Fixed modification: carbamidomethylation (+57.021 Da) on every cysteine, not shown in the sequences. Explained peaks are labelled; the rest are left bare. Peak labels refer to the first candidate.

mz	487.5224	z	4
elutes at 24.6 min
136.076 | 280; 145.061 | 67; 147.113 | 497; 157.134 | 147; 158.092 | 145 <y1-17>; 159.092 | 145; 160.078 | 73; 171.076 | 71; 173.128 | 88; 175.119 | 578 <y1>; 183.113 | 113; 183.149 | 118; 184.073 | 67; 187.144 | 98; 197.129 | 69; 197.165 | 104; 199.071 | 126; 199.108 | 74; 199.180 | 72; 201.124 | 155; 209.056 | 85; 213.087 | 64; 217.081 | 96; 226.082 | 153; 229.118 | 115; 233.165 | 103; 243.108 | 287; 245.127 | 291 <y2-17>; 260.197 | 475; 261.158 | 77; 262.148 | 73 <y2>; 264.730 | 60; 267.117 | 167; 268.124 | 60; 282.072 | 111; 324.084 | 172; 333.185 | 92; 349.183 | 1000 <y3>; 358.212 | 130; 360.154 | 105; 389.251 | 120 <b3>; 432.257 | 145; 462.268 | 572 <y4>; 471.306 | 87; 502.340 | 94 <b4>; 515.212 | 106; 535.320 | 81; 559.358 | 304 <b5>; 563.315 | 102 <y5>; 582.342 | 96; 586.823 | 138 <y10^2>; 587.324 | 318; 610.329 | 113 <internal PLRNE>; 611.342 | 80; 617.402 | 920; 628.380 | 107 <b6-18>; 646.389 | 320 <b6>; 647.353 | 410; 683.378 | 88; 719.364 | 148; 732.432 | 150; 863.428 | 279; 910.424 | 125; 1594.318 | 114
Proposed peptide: KFLLGSEPLRNETISSR (prob. 50%); else KFLLGSEPLRNETLSSR (prob. 50%)
Measured neutral mass: 1946.060 Da

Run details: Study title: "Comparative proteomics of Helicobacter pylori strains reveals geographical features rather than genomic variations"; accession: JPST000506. Sample conditions: organism: Helicobacter pylori. Enzyme used for proteolysis: trypsin.